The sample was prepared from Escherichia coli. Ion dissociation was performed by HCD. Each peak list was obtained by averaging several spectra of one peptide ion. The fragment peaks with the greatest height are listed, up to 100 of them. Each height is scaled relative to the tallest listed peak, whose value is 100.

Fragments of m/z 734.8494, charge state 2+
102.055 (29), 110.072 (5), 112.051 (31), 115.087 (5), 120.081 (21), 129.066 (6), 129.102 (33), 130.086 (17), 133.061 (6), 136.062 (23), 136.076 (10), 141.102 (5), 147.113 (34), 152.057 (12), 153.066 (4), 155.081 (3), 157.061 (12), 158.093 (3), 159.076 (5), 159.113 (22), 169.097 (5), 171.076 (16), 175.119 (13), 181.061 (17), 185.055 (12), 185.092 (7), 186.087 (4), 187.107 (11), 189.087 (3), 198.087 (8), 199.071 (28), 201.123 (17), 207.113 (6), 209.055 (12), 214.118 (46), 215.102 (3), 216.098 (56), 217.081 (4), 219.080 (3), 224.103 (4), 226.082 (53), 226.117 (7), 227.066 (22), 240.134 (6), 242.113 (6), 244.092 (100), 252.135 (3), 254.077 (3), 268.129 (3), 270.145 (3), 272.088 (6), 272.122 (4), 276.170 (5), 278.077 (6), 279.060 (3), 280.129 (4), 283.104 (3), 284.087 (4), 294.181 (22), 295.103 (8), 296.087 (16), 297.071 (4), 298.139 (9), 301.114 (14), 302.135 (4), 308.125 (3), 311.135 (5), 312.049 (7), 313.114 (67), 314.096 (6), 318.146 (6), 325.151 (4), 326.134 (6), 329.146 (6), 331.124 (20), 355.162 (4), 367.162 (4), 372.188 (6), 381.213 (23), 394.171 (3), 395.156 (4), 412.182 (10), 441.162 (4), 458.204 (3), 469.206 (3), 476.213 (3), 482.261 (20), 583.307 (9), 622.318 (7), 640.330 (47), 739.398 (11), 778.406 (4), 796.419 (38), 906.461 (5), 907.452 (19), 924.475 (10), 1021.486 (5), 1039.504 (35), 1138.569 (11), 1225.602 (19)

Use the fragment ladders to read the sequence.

The neutral mass of the precursor (m/z 734.8494, 2+) is 1467.684 Da.

The y-ion series, read from the C-terminus, with a start of 19.018 (water plus a proton):
y1 147.113: +128.095 = K
y2 294.181: +147.068 = F
y3 381.213: +87.032 = S
y4 482.261: +101.048 = T
y5 583.307: +101.046 = T
y6 640.330: +57.023 = G
y7 739.398: +99.068 = V
y8 796.419: +57.021 = G
y9 924.475: +128.056 = Q
y10 1039.504: +115.029 = D
y11 1138.569: +99.065 = V
y12 1225.602: +87.033 = S
MH+ minus the last y ion: 243.09 = a gap that could be D + Q, or E + N, or G + W

For the b series, read from the N-terminus and start from a proton (1.007):
b2 244.092: +243.085 = a gap that could be D + Q, or E + N, or G + W
b3 331.124: +87.032 = S

These singly charged ions give only part of the sequence: [gap 243.085]SVDQGVGTTSFK.

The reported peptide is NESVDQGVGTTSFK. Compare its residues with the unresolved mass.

243.085 = NE (calculated 243.086)
Its calculated mass is 1467.684 Da, and the precursor gives 1467.684.

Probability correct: 0.99
Assigned peaks:
102.055 imm E
120.081 imm F
129.102 y_1-H2O
130.086 y_1-NH3
147.113 y_1
158.093 int. QG-CO
159.076 int. GT
159.113 int. SV-CO
169.097 int. SV-H2O
171.076 int. TS-H2O
186.087 int. QG
187.107 int. SV
189.087 int. TS
199.071 int. ES-H2O
214.118 int. GVG
215.102 int. VD
216.098 a_2
217.081 int. ES
226.082 b_2-H2O
227.066 b_2-NH3
244.092 b_2
276.170 y_2-H2O
294.181 y_2
301.114 int. DQG
302.135 int. SVD
313.114 b_3-H2O
314.096 b_3-NH3
331.124 b_3
381.213 y_3
412.182 b_4-H2O
482.261 y_4
583.307 y_5
622.318 y_6-H2O
640.330 y_6
739.398 y_7
778.406 y_8-H2O
796.419 y_8
906.461 y_9-H2O
907.452 y_9-NH3
924.475 y_9
1021.486 y_10-H2O
1039.504 y_10
1138.569 y_11
1225.602 y_12